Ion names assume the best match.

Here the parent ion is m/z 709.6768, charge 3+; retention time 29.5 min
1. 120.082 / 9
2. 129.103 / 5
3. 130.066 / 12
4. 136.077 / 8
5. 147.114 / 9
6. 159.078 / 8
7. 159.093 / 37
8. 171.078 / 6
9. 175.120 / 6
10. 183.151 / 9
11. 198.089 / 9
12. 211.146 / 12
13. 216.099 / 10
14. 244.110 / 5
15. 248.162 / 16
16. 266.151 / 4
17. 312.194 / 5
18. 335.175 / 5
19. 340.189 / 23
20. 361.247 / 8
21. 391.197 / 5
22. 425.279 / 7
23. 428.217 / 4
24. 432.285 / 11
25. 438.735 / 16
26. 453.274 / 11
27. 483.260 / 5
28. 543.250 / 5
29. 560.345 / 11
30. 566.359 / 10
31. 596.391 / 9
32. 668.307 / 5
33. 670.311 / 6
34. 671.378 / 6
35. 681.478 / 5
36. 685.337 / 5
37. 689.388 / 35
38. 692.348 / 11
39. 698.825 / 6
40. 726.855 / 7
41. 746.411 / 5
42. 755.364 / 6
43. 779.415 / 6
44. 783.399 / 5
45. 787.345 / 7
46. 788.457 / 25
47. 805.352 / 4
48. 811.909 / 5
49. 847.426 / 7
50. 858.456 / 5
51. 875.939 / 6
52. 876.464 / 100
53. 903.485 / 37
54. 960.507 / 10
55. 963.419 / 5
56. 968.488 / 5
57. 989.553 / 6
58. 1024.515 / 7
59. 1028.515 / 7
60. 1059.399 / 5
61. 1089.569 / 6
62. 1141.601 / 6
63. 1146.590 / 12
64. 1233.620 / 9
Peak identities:
147.11  y1+
248.16  y2+
361.25  y3+
432.29  y4+
560.35  y5+
689.39  y6+
788.46  y7+
903.49  y8+
1089.57  y9+
1146.59  y10+
1233.62  y11+
216.10  b2+
129.10  y1-H2O+
671.38  y6-H2O+
198.09  b2-H2O+
805.35  b9-H2O+
963.42  b11-H2O+
428.22  internal-VEQA
120.08  F immonium
159.09  W immonium
Match: (cam)-GTGFGTGSTASGWDVEQALTK [30%]

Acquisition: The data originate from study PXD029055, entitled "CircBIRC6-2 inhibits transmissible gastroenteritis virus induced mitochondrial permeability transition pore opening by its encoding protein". Sample organism: Sus scrofa domesticus. Conditions of this sample: strain: IPEC-J2; material: cells; genotype: overexpression of Flag-BIRC6-236aa; treatment: TGEV infection; dose: 1 MOI; time: 12 h after infection. Digestion protease: trypsin. For these measurements the instrument was Orbitrap Fusion Lumos and fragmentation was done by HCD.